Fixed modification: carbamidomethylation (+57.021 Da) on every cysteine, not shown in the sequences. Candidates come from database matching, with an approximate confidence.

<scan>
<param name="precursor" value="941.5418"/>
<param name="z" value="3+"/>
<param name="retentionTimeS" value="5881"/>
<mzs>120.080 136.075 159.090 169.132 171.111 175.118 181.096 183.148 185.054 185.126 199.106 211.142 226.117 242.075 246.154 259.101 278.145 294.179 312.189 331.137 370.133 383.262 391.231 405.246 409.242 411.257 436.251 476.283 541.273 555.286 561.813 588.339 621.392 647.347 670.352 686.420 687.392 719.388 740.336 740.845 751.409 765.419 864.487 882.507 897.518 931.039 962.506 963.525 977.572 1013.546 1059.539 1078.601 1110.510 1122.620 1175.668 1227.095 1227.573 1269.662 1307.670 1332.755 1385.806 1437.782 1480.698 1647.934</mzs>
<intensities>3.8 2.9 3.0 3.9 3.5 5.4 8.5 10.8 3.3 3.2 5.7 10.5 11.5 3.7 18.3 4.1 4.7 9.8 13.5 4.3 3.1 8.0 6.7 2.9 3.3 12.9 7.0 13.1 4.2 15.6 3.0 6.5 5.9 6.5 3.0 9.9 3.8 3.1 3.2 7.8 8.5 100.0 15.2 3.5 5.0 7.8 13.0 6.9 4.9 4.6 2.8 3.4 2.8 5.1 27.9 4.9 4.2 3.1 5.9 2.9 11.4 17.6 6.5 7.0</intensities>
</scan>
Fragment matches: y1+ +R 175.12, y2+ +A 246.15, y3++ +D 181.10, y5+ +PP 555.29, y5++ 278.15, y7+ +PL 765.42, y8+ +V 864.49, y9+ +L 977.57, y11+ +PT 1175.67, y11++ 588.34, y13+ +PL 1385.81, y17++ 882.51, y18++ +P 931.04, b2+ +AL 185.13, b5+ +MPQ 541.27, b7+ +PL 751.41, b9+ +PN 962.51, b14+ 1437.78, b16+ +PL 1647.93, int PT-CO 171.11, int PL-CO 183.15, int PT 199.11, int PL 211.14, int PQ 226.12, int LPT-H2O 294.18, int LPT 312.19, int PPPL 405.25, int PLPT 409.24, int PTLV 411.26, int PQPL 436.25, int PPPLA 476.28, int PLPTLV 621.39, int PQPLPN 647.35
Putative peptide: ALMPQPLPNPPPLAPLPTLVPLPPDAR
Probability correct: 0.99
Molecular formula: C133H216N32O33S
Theoretical neutral mass: 2821.5928 Da

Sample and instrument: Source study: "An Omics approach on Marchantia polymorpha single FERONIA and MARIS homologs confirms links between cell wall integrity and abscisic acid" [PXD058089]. The sample under study is from Marchantia polymorpha. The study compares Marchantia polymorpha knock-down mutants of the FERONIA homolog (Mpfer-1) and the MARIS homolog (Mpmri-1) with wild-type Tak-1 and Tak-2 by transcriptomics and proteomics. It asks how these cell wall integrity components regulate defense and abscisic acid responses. The sample: run type: fraction series; material: thallus with rhizoids; pooled conditions: Tak-1, Tak-2, Mpfer-1, Mpmri-1; extract: strong cation exchange fractionation; fraction: SCX fraction 7. Protein cleavage by trypsin. Spectra from Q Exactive Plus, fragmentation method HCD.